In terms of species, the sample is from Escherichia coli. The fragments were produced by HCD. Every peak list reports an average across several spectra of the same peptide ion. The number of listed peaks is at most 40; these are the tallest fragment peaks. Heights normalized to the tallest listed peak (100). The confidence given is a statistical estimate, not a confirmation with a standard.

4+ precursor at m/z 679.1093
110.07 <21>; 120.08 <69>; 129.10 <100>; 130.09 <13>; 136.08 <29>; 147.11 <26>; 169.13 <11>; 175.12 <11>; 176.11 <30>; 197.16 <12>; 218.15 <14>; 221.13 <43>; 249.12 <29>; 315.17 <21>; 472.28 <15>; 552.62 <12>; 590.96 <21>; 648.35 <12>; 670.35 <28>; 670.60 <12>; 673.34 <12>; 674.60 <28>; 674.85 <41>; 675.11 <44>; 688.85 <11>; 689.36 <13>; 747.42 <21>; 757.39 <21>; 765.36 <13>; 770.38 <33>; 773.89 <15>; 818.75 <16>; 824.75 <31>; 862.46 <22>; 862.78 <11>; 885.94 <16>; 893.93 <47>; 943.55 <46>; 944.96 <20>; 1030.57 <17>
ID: KISN(+0.98)GEGVERVFQTHSPVVDSISVK
Confidence: 0.90
Modified residues: deamidation on N4; Elemental formula: C118H193N33O40; Matched intensity: 59%; Backbone bonds with an ion: 9 of 24; Organism: Escherichia coli; Residues the ladder does not order: S3-N4, G5-T14, P17-V18, D20-V24
Fragment ions:
imm. H	110.07
imm. F	120.08
y_1-H2O	129.10
y_1-NH3	130.09
y_1	147.11
y_9++	472.28
b_16+++	590.96
y_6	648.35
precursor-H2O++++	674.60
precursor-NH3++++	674.85
precursor-NH3++++ iso1	675.11
b_19+++	689.36
y_7	747.42
y_21+++	757.39
b_14++	773.89
y_23+++	824.75
y_24+++	862.46
b_16++	885.94
y_9	943.55
y_10	1030.57